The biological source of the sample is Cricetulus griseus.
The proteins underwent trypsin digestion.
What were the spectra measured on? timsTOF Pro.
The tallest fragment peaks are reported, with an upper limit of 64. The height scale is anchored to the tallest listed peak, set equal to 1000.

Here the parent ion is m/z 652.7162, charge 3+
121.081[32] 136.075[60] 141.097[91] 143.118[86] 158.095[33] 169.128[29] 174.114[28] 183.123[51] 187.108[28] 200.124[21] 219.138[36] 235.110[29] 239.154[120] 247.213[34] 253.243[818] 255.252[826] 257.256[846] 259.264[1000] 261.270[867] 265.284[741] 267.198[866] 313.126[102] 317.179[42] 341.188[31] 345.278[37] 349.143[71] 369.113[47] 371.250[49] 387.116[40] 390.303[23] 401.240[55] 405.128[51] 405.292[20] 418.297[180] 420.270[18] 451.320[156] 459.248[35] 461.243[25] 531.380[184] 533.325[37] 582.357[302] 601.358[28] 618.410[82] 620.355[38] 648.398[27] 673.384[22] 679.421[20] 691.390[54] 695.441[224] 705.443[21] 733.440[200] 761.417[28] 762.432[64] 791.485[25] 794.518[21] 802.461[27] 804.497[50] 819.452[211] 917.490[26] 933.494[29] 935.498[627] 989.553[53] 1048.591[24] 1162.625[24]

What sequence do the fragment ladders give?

Converting the precursor at m/z 652.7162 (3+) to neutral mass gives 1955.127 Da.

y fragments, read from the C-terminus, starting with one water and one proton (19.018):
y1 451.320: +432.302 = K(+304.21)
y2 582.357: +131.037 = M
y3 695.441: +113.084 = L/I
y4 794.518: +99.077 = V
From the final y ion to the whole peptide (MH+): 1161.62 = an unresolved gap

b series, reading in from the N-terminus, initial value a proton (1.007):
b1 418.297: +417.290 = L/I with the terminal +304.21
b2 531.380: +113.083 = L/I
b3 618.410: +87.030 = S
b4 733.440: +115.030 = D
b6 935.498: +202.058 = a gap that fits A + M, or D + S (order open)
b7 1048.591: +113.093 = L/I
b8 1162.625: +114.034 = N

Together the steps give [+304.2071]-LLSD{202.058}LNVLMK[+304.2071], with each open stretch written as its mass. Any L could be I.

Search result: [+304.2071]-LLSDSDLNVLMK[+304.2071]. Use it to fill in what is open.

SD weighs 202.059, for the gap of 202.058.
Total: 1955.126 Da calculated, 1955.127 Da from the precursor.

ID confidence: confident, 99%
Assignments: 390.30 [a1] | 418.30 [b1] | 451.32 [y1] | 531.38 [b2] | 582.36 [y2] | 618.41 [b3] | 695.44 [y3] | 705.44 [a4] | 733.44 [b4] | 761.42 [y11-NH3²⁺] | 794.52 [y4] | 802.46 [b5-H2O] | 917.49 [b6-H2O] | 935.50 [b6] | 1048.59 [b7] | 1162.63 [b8]